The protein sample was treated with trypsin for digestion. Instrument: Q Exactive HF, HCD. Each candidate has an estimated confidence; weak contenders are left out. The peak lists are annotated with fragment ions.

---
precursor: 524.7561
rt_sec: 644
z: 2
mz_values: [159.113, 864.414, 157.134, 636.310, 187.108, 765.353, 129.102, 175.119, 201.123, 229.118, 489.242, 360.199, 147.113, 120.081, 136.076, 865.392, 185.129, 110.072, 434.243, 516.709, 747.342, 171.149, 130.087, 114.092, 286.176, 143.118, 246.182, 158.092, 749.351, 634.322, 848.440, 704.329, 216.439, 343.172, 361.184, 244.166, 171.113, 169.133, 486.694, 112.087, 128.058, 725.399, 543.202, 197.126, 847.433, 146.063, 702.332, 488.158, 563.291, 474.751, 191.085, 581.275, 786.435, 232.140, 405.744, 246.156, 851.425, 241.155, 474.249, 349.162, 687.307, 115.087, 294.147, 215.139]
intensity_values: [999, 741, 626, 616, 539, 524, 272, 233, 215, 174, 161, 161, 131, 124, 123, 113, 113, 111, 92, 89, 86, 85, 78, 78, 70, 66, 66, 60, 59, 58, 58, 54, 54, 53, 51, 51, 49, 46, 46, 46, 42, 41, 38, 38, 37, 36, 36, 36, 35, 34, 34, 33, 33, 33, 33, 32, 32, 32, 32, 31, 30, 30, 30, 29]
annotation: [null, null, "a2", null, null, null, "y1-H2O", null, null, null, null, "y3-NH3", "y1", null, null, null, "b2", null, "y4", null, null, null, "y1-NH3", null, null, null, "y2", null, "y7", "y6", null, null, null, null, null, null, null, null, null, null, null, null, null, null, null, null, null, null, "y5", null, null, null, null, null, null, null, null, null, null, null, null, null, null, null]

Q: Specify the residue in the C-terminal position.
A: That is lysine (K).

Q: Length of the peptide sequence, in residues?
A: Its length is 10 residues.

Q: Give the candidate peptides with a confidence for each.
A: AIDDAEGMVK (confidence 99%)